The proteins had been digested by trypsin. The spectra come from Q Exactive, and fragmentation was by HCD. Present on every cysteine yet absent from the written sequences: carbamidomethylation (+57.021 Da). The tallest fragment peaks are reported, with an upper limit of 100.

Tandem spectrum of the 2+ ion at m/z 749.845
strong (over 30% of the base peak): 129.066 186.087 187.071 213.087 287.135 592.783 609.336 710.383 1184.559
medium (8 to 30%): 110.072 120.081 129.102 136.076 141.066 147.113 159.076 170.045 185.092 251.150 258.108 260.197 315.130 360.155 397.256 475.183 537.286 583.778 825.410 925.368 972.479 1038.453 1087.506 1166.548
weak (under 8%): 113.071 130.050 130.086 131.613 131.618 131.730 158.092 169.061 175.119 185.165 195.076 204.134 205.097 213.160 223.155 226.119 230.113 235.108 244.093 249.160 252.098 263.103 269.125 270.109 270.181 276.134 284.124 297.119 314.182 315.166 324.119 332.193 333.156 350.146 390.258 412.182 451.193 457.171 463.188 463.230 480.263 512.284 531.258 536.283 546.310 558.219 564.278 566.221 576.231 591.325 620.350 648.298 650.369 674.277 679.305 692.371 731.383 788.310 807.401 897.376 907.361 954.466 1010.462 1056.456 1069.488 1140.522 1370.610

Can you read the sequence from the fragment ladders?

For precursor m/z 749.845 and charge 2+: neutral mass 1497.675 Da.

y ladder, read from the C-terminal end, beginning with water plus a proton (19.018):
y1 147.113: +128.095 = K
y2 260.197: +113.084 = L/I
y3 397.256: +137.059 = H
y4 512.284: +115.028 = D
y5 609.336: +97.052 = P
y6 710.383: +101.047 = T
y7 825.410: +115.027 = D
y8 972.479: +147.069 = F
y9 1087.506: +115.027 = D
y10 1184.559: +97.053 = P
Spacing between the final y ion and MH+: 314.12 = a gap, perhaps Q + W

The b-ion series, read from the N-terminus, with a start of 1.007 (one proton):
b? 129.066: +128.059 = a gap, perhaps Q, or A + G
b? 186.087: +57.021 = G
b? 315.130: +129.043 = E
b? 412.182: +97.052 = P
b? 674.277: +262.095 = a gap, perhaps D + F, or M + M

Reading, N- to C-terminus: <gap 128.059>GEPDFDTPDHLK (unresolved stretches are given as masses). Each L may be isoleucine.

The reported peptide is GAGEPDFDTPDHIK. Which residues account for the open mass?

128.059 Da is GA, whose residues add up to 128.059.
Total: 1497.674 Da calculated, 1497.675 Da from the precursor.

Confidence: confident, 99%
Annotation: 187.071 GE internal, 1184.559 y10, 186.087 b3, 592.783 y10²⁺, 213.087 PD internal, 129.066 b2, 609.336 y5, 710.383 y6, 287.135 a4, 972.479 y8, 397.256 y3, 1087.506 y9, 315.130 b4, 825.410 y7, 185.092 PD-CO internal, 475.183 PDFD internal, 147.113 y1, 159.076 GE-CO internal, 110.072 imm H, 129.102 y1-H2O, 260.197 y2, 1166.548 y10-H2O, 583.778 y10-H2O²⁺, 360.155 PDF internal, 120.081 imm F, 251.150 HI internal, 258.108 AGE internal, 463.230 PDHI internal, 130.086 y1-NH3, 350.146 PDH internal, 576.231 PDFDT internal, 297.119 b4-H2O, 223.155 HI-CO internal, 591.325 y5-H2O, 954.466 y8-H2O, 235.108 DF-CO internal, 512.284 y4, 169.061 GE-H2O internal, 692.371 y6-H2O, 451.193 TPDH internal, 263.103 DF internal, 807.401 y7-H2O, 158.092 a3, 648.298 y11-H2O²⁺, 1069.488 y9-H2O, 284.124 GEP internal, 412.182 b5, 674.277 b7